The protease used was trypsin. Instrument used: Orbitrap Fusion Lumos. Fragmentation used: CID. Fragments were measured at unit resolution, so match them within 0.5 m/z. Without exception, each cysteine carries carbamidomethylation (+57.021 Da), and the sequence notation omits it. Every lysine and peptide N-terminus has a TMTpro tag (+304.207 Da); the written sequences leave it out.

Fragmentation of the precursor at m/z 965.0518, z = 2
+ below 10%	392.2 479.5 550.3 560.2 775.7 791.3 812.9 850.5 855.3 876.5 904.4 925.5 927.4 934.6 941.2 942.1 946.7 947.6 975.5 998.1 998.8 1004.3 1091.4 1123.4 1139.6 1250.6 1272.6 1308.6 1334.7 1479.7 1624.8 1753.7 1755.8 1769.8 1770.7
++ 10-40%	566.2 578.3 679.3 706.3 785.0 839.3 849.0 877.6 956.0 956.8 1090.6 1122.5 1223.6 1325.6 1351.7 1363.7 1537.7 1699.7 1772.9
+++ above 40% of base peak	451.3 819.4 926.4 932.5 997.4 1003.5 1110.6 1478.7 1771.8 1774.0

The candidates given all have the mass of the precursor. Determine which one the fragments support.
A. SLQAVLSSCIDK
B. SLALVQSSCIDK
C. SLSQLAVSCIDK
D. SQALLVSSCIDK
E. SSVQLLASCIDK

SSVQLLASCIDK (E).

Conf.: 99%
Matched peaks:
| m/z | ion |
|---|---|
| 392.2 | b1 |
| 451.3 | y1 |
| 550.3 | a3 |
| 560.2 | b3-H2O |
| 566.2 | y2 |
| 578.3 | b3 |
| 679.3 | y3 |
| 706.3 | b4 |
| 791.3 | a5 |
| 819.4 | b5 |
| 839.3 | y4 |
| 904.4 | a6 |
| 926.4 | y5 |
| 927.4 | y5 iso1 |
| 932.5 | b6 |
| 956.0 | prec-H2O 2+ |
| 975.5 | a7 |
| 997.4 | y6 |
| 1003.5 | b7 |
| 1004.3 | b7 iso1 |
| 1090.6 | b8 |
| 1091.4 | b8 iso1 |
| 1110.6 | y7 |
| 1223.6 | y8 |
| 1250.6 | b9 |
| 1334.7 | y9-NH3 |
| 1351.7 | y9 |
| 1363.7 | b10 |
| 1478.7 | b11 |
| 1479.7 | b11 iso1 |
| 1537.7 | y11 |